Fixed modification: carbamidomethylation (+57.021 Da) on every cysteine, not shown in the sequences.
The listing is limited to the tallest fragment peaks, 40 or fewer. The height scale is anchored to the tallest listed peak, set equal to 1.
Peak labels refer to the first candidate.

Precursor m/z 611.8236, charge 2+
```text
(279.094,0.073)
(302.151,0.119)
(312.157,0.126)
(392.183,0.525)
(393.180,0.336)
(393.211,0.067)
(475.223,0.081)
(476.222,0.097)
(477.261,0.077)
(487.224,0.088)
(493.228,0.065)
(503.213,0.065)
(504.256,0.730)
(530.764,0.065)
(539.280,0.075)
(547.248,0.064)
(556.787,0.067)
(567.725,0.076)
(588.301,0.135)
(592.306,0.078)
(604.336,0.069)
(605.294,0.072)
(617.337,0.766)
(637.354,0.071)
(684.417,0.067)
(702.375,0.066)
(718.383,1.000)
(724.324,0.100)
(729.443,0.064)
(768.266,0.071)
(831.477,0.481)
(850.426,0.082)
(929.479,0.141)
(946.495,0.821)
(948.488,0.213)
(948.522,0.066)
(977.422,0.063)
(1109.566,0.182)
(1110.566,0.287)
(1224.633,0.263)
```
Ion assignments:
m/z 504.256: y5
m/z 617.337: y6 +L
m/z 718.383: y7 +T
m/z 831.477: y8 +L
m/z 946.495: y9 +D
m/z 1109.566: y10 +Y
m/z 392.183: b3 +IYD
m/z 302.151: y3-NH3
m/z 487.224: y5-NH3
m/z 929.479: y9-NH3
m/z 588.301: b5-H2O
m/z 493.228: internal-YDLT
Ranked matches:
1) IYDLTLNASGR (confidence 99%)
Calculated monoisotopic mass: 1221.6354 Da
Precursor error: -2.2 ppm
Bond coverage: 6 of 10
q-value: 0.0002
Neutral mass: 1221.633 Da

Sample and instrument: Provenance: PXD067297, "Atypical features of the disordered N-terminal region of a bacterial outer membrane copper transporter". The sample was prepared from Caulobacter vibrioides NA1000. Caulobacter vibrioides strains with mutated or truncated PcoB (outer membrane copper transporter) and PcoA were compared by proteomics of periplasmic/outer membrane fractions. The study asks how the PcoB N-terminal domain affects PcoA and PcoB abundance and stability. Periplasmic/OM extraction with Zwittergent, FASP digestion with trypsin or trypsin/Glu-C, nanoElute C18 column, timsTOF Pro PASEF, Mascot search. The sample: strain: NA1000; medium: PYE. Enzyme: trypsin. Instrument of acquisition: timsTOF Pro.